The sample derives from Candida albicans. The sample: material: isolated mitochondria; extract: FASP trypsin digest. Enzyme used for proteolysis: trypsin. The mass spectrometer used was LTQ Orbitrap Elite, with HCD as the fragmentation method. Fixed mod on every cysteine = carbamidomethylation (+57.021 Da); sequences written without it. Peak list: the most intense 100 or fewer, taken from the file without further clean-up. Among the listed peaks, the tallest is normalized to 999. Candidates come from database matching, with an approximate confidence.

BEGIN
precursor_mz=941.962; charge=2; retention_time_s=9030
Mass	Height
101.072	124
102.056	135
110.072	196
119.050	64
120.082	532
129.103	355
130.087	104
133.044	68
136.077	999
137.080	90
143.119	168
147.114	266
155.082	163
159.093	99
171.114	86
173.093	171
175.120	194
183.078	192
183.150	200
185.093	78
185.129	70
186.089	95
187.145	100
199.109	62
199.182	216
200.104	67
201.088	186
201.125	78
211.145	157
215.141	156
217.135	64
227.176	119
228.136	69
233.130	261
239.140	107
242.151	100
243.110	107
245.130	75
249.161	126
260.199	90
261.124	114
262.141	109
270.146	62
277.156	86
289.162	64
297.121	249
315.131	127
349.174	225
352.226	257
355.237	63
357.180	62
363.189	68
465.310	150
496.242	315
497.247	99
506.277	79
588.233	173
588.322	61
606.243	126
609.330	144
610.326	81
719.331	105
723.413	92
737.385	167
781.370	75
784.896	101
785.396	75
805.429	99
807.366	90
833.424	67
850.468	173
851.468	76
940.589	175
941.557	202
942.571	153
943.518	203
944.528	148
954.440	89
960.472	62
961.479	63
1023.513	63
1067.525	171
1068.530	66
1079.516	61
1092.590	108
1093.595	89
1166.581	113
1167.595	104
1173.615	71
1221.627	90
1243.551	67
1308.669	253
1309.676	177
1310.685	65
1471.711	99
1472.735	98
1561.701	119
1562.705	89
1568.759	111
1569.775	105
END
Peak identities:
147.114: y1 +K
262.141: y2 +D
349.174: y3 +S
496.242: y4 +F
609.330: y5 +I
737.385: y6 +Q
850.468: y7 +L
1092.590: y9 +EL
1221.627: y10 +E
1308.669: y11 +S
1471.711: y12 +Y
1568.759: y13 +P
784.896: y13++
201.088: b2 +EA
315.131: b3 +N
129.103: y1-H2O
130.087: y1-NH3
183.078: b2-H2O
297.121: b3-H2O
102.056: a1
173.093: a2
355.237: LLQ internal
606.243: PYSEE internal
719.331: PYSEEL internal
101.072: immonium Q
120.082: immonium F
136.077: immonium Y
137.080: immonium Y 13C
497.247: y4 13C
785.396: y13++ 13C
851.468: y7 13C
1093.595: y9 13C
1309.676: y11 13C
1310.685: y11 13C2
1569.775: y13 13C
Peptide call: EANPYSEELLQIFSDK
Confidence: near certain, 99%
Modified residues: none | Matched intensity: 47% | Bond coverage: 13 of 15 | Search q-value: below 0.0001 | Protein's organism: Candida albicans | Neutral mass: 1881.909 Da | Order not shown by the fragments: E1-A2, E8-L9